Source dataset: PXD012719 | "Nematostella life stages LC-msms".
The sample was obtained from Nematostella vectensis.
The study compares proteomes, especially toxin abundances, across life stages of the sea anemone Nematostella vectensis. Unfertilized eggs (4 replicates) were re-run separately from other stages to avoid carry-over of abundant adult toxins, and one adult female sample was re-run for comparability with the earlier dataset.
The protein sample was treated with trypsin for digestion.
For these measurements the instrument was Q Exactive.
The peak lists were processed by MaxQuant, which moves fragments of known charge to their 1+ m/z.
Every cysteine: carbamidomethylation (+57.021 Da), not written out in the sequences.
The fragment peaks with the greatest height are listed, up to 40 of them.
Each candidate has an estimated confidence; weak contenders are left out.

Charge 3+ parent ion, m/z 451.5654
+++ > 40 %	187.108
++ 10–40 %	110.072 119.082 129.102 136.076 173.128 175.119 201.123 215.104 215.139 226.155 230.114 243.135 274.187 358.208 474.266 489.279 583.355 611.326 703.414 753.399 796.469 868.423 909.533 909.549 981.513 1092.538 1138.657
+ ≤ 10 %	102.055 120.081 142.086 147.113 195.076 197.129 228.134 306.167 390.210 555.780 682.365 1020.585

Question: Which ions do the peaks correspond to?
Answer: y1 +R at 175.119, y2 +V at 274.187, y4 +AE at 474.266, y5 +H at 611.326, y5++ at 306.167, y6 +A at 682.365, y7 +A at 753.399, y8 +D at 868.423, y9 +L at 981.513, y10++ +E at 555.780, b2 +LE at 243.135, y10-H2O at 1092.538, a2 at 215.139, imm E at 102.055, imm H at 110.072

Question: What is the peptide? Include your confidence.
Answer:
  LEELDAAHAEVR, 0.99

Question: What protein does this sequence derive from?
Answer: ATP-binding cassette sub-family F member 2 (NEMVEDRAFT_v1g244883, A7SFE5), residues 157 to 168.

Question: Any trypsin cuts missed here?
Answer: None were missed.